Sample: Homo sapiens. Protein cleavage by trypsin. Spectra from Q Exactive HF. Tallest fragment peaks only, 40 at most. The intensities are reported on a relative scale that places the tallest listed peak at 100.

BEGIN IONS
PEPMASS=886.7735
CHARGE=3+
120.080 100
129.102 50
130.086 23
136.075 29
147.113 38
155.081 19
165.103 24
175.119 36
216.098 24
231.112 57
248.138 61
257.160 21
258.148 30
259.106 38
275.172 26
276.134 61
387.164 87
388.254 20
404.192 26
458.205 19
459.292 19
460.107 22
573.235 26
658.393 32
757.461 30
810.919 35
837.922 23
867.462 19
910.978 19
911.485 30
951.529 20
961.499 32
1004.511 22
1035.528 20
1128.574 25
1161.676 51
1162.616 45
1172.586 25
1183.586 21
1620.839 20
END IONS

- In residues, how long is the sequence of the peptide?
  It has 23 residues.

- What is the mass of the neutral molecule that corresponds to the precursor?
  2657.299 Da, i.e. (m/z − 1.00728) × 3.

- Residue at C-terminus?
  K = lysine.

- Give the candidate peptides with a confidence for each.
    QFQADFTSLSDQEPLH[Carbamidomethyl]VAQALQK	strong

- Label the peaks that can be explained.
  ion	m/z
y1	147.11
y2	275.17
y3	388.25
y4	459.29
y6	658.39
y7	757.46
y8	951.53
y10	1161.68
y14	1620.84
y14++	810.92
y15++	867.46
y16++	910.98
y17++	961.50
b2	276.13
b3	404.19
y1-H2O	129.10
y1-NH3	130.09
y2-H2O	257.16
b2-NH3	259.11
b3-NH3	387.16
b4-NH3	458.21
b5-NH3	573.24
a2	248.14
Imm-F	120.08
y16++ isotope	911.49

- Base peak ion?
  The signal at m/z 120.080 is annotated Imm-F: the immonium ion of phenylalanine.